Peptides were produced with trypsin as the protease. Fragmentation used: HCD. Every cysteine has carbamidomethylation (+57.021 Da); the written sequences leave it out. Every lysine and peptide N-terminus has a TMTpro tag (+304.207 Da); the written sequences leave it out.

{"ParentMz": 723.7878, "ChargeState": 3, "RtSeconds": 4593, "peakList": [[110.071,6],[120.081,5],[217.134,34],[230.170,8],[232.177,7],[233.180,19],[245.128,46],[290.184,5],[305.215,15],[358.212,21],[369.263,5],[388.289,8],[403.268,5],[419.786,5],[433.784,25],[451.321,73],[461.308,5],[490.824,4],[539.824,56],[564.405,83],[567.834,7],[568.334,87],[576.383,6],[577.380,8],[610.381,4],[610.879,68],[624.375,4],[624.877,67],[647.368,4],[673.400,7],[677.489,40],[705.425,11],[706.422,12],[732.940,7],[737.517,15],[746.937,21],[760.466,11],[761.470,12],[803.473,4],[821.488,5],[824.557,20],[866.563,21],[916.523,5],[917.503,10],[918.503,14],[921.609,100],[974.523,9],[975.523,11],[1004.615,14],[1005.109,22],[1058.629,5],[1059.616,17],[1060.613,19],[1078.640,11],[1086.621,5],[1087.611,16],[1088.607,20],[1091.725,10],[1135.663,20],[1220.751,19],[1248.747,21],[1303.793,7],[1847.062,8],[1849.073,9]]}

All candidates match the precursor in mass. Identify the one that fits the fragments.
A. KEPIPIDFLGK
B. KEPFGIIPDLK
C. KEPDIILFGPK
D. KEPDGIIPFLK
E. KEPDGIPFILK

It's E: KEPDGIPFILK. Tally of matched b and y ions: 6 for A, 8 for B, 9 for C, 17 for D and 21 for E.

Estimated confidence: very strong
Peak annotations:
451.321	y1 +K
564.405	y2 +L
677.489	y3 +I
824.557	y4 +F
921.609	y5 +P
461.308	y5^2
1091.725	y7 +GI
1303.793	y9 +PD
737.517	b1 +K
369.263	b1^2
866.563	b2 +E
433.784	b2^2
1078.640	b4 +PD
539.824	b4^2
1135.663	b5 +G
568.334	b5^2
1248.747	b6 +I
624.877	b6^2
673.400	b7^2 +P
746.937	b8^2 +F
803.473	b9^2 +I
1220.751	a6
217.134	internal PF-CO
245.128	internal PF
358.212	internal IPF
120.081	immonium F
305.215	whole tag